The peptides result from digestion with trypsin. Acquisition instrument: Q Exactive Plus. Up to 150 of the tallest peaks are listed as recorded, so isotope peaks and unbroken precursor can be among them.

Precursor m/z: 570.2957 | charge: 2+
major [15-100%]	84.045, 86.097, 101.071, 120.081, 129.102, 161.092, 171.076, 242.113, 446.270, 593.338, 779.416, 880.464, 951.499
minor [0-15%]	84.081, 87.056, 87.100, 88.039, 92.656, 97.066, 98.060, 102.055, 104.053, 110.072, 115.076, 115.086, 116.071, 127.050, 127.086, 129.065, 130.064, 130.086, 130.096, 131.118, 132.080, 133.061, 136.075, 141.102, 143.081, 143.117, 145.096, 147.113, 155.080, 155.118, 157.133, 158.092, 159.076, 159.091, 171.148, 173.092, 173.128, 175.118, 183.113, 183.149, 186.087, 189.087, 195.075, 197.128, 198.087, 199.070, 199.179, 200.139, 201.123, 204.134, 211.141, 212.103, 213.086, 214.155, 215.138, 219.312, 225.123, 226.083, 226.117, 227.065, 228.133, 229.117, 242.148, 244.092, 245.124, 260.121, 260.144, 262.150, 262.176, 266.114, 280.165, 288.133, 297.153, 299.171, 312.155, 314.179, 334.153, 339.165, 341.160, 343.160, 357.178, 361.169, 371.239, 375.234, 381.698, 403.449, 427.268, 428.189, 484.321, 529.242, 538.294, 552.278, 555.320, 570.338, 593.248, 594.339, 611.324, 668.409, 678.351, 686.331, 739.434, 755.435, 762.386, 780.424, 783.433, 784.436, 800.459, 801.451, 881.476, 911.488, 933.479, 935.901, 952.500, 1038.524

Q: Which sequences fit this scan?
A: TSATWFALSR
Probability: 0.99

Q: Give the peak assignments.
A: Imm-L/I at 86.10, Imm-L/I isotope at 87.10, Imm-F at 120.08, internal AT-CO at 145.10, internal AT-H2O at 155.08, y1-NH3 at 158.09, internal SA at 159.08, Imm-W at 159.09, a2 at 161.09, b2-H2O at 171.08, internal AT at 173.09, internal LS-CO at 173.13, y1 at 175.12, internal LS-H2O at 183.11, b2 at 189.09, internal LS at 201.12, b3-H2O at 242.11, y2-NH3 at 245.12, b3 at 260.12, y2 at 262.15, internal TW at 288.13, internal WF at 334.15, b4-H2O at 343.16, b4 at 361.17, y3 at 375.23, y6-NH3^2 at 381.70, y4 at 446.27, b5-H2O at 529.24, y5 at 593.34, y5 isotope at 594.34, y6-NH3 at 762.39, y6 at 779.42, y6 isotope at 780.42, y7 at 880.46, y8 at 951.50, y8 isotope at 952.50, y9 at 1038.52

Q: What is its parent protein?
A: Sodium/potassium-transporting ATPase subunit alpha-1 (Atp1a1, Q8VDN2), residues 414 to 423.